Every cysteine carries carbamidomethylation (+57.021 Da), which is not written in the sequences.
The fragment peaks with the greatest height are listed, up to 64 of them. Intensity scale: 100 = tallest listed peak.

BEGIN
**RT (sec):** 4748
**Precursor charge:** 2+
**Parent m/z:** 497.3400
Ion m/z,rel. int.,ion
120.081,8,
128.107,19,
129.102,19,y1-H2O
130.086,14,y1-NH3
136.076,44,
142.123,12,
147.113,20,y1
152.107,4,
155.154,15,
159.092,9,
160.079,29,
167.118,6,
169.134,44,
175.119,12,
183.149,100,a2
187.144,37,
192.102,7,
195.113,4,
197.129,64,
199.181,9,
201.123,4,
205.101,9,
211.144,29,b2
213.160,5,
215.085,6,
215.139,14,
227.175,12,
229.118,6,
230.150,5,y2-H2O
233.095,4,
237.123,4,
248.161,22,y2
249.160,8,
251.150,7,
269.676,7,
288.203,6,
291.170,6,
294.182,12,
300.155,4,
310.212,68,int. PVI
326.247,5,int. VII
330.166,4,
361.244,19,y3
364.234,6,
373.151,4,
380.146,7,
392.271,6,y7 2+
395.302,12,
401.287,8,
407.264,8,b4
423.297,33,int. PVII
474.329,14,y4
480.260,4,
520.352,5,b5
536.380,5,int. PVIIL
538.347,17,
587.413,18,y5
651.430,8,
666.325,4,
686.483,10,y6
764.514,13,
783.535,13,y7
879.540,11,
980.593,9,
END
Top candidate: (+26.02)-LAPVIILTK
P(correct): 85%
Error: +2.1 ppm; Cleavages seen: 7 of 8; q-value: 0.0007; Precursor neutral mass: 992.665 Da; Order not fixed by the main ion series: L1-A2

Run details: Digestion protease: trypsin. The fragmentation method was HCD, and the measurements were made on Q Exactive.